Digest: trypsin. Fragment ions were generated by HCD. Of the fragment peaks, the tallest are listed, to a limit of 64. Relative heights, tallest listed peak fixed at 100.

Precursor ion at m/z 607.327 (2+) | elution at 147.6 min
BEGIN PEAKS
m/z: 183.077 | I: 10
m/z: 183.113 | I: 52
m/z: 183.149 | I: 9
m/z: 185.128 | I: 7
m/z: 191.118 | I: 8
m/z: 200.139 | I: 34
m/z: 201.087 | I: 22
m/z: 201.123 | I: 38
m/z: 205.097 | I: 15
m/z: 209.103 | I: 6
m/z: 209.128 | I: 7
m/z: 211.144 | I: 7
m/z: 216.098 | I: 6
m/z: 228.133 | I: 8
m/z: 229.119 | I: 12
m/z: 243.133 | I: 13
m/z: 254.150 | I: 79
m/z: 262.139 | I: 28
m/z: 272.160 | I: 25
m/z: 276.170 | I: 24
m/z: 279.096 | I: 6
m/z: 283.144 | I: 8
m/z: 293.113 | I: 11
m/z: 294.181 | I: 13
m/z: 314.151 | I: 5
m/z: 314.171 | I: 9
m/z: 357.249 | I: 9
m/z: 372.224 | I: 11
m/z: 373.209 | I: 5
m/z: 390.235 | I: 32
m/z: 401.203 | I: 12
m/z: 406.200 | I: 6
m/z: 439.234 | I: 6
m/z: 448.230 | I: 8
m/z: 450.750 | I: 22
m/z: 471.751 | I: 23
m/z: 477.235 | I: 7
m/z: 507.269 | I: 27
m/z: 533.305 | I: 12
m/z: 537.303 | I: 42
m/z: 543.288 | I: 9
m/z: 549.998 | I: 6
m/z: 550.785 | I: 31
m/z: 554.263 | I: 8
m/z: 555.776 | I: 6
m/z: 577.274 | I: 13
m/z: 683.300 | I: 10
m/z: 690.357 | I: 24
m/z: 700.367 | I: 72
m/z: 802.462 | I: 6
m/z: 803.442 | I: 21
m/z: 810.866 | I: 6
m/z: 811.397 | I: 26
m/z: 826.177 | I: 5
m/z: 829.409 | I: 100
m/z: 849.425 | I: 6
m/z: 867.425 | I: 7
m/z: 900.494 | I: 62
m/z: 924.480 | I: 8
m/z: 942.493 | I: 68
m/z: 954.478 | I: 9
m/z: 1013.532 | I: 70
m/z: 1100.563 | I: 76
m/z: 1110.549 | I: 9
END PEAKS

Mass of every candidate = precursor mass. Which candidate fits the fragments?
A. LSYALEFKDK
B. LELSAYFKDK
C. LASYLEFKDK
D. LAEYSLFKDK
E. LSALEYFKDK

E, peptide LSALEYFKDK. Ion types: b and y; matched: 8 for A, 7 for B, 9 for C, 10 for D and 13 for E.

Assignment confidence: 99%
Peaks accounted for: 183.11 [b2-H2O]; 185.13 [internal-AL]; 201.12 [b2]; 243.13 [internal-LE]; 254.15 [b3-H2O]; 262.14 [y2]; 272.16 [b3]; 276.17 [internal-FK]; 293.11 [internal-EY]; 314.17 [internal-ALE]; 372.22 [y3-H2O]; 373.21 [y3-NH3]; 390.24 [y3]; 401.20 [internal-SALE]; 406.20 [y6-H2O^2]; 439.23 [internal-YFK]; 471.75 [y7^2]; 477.24 [internal-ALEY]; 507.27 [y8^2]; 537.30 [y4]; 550.79 [y9^2]; 554.26 [internal-YFKD]; 700.37 [y5]; 811.40 [y6-H2O]; 829.41 [y6]; 924.48 [y7-H2O]; 942.49 [y7]; 1013.53 [y8]; 1100.56 [y9]